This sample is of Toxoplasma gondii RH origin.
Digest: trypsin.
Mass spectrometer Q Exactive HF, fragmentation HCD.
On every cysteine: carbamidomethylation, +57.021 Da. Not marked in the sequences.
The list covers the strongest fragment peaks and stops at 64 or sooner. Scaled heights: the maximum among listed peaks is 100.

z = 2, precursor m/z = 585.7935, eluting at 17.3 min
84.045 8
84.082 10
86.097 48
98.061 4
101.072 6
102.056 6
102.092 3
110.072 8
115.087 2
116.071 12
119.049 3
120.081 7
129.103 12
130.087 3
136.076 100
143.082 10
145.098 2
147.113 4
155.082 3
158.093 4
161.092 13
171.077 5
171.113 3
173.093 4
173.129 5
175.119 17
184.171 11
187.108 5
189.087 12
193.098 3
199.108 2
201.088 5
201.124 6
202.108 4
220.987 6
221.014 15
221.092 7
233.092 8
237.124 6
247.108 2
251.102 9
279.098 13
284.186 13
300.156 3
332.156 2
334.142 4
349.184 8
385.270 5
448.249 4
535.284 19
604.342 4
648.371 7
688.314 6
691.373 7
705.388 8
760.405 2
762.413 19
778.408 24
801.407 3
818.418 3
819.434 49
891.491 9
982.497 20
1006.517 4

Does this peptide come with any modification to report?
Nope.

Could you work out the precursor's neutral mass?
A neutral mass of 1169.572 Da follows from (m/z − 1.00728) × 2.

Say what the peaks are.
86.097 L/I immonium
136.076 Y immonium
158.093 y1-NH3
161.092 a2
171.077 b2-H2O
171.113 int GL
173.129 int LS-CO
175.119 y1
187.108 int SV
189.087 b2
193.098 int YG-CO
201.124 int LS
221.092 int YG
332.156 y3-NH3
334.142 b3-H2O
349.184 y3
448.249 y4
535.284 y5
648.371 y6
705.388 y7
762.413 y8
819.434 y9
982.497 y10

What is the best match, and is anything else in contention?
1. STYGGGLSVSSR: confident, 99%

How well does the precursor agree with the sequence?
Expected m/z 585.7911; deviation +4.1 ppm.

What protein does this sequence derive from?
Keratin, type I cytoskeletal 16 (KRT16, P08779, Homo sapiens), residues 44 to 55.

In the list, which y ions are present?
y1, y3, y4, y5, y6, y7, y8, y9 and y10.

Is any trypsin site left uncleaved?
Zero missed sites.